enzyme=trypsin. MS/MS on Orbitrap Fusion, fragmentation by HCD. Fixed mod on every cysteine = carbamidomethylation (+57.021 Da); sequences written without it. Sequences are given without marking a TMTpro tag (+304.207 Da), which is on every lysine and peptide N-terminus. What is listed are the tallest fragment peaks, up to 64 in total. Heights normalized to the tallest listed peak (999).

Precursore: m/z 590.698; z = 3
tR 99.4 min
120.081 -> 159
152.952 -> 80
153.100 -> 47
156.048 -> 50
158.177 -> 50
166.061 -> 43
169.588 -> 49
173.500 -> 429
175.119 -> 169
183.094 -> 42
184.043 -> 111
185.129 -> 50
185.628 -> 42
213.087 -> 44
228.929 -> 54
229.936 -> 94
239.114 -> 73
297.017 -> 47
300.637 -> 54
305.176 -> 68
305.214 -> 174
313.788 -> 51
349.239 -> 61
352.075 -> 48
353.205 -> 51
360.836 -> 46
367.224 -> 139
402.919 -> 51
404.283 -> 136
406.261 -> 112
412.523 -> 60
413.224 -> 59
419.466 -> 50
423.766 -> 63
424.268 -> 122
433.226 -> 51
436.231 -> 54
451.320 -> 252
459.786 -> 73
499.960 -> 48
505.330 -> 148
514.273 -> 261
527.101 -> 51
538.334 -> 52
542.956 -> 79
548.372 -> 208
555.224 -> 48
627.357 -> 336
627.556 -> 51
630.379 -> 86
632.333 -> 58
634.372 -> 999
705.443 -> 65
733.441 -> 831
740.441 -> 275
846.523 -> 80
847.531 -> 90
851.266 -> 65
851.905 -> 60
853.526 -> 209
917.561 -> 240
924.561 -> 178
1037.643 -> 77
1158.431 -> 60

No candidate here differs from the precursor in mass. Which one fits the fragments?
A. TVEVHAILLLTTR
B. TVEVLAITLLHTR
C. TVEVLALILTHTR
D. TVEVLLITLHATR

Candidate C.

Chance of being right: 0.99
Labelled peaks: 175.119 y1, 185.129 internal-LA, 239.114 internal-TH, 305.176 y5-18^2, 305.214 tag ion, 406.261 b1, 413.224 y3, 505.330 b2, 514.273 y4, 627.357 y5, 634.372 b3, 705.443 a4, 733.441 b4, 740.441 y6, 846.523 b5, 853.526 y7, 917.561 b6, 924.561 y8, 1037.643 y9